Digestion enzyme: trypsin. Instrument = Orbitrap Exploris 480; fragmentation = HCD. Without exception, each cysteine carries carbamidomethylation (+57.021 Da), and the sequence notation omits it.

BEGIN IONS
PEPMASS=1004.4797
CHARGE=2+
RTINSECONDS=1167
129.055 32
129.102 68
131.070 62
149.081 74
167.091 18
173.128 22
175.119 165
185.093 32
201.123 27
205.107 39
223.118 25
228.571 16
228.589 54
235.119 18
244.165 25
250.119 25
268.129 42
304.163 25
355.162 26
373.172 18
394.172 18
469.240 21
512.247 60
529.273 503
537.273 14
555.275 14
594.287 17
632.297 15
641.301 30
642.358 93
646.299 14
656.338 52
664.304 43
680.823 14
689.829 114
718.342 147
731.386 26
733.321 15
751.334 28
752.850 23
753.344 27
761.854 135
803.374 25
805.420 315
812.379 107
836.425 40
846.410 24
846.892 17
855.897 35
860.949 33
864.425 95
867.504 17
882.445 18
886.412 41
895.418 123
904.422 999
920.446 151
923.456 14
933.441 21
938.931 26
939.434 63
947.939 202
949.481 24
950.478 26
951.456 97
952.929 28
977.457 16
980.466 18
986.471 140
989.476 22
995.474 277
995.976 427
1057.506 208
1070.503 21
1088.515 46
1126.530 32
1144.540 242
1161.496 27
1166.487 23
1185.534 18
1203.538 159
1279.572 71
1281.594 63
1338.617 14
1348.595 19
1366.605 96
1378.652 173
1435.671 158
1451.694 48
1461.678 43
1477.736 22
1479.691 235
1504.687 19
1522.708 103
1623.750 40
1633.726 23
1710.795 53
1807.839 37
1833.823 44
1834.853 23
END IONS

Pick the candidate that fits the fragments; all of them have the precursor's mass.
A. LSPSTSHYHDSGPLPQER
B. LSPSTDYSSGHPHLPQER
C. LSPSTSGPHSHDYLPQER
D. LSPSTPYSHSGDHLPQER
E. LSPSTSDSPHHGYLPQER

It's C: LSPSTSGPHSHDYLPQER. How many b and y ions does each candidate match? 19 for A, 17 for B, 30 for C, 19 for D and 21 for E.

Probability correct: 0.99
What each peak is: {"a2+": 173.128, "y1+": 175.119, "int SP": 185.093, "b2+": 201.123, "int PH": 235.119, "y2+": 304.163, "int PQE": 355.162, "int SPST": 373.172, "y4-NH3+": 512.247, "y4+": 529.273, "b6-H2O+": 555.275, "y10-H2O++": 632.297, "y10++": 641.301, "y5+": 642.358, "y11-H2O++": 680.823, "y11++": 689.829, "y12++": 718.342, "y13-H2O++": 752.850, "y13-NH3++": 753.344, "y13++": 761.854, "y14-H2O++": 803.374, "y6+": 805.420, "y14++": 812.379, "a9+": 836.425, "b9-H2O+": 846.410, "y15-H2O++": 846.892, "y15++": 855.897, "b9+": 864.425, "y16-H2O++": 895.418, "y16++": 904.422, "y7+": 920.446, "a10+": 923.456, "b10-H2O+": 933.441, "y17-H2O++": 938.931, "y17-NH3++": 939.434, "y17++": 947.939, "b10+": 951.456, "precursor-H2O++": 995.474, "precursor-NH3++": 995.976, "y8+": 1057.506, "b11-H2O+": 1070.503, "b11+": 1088.515, "y9-H2O+": 1126.530, "y9+": 1144.540, "b12-H2O+": 1185.534, "b12+": 1203.538, "y10+": 1281.594, "a13+": 1338.617, "b13-H2O+": 1348.595, "b13+": 1366.605, "y11+": 1378.652, "y12+": 1435.671, "a14+": 1451.694, "b14-H2O+": 1461.678, "b14+": 1479.691, "y13-H2O+": 1504.687, "y13+": 1522.708, "y14+": 1623.750, "y15+": 1710.795, "y16+": 1807.839}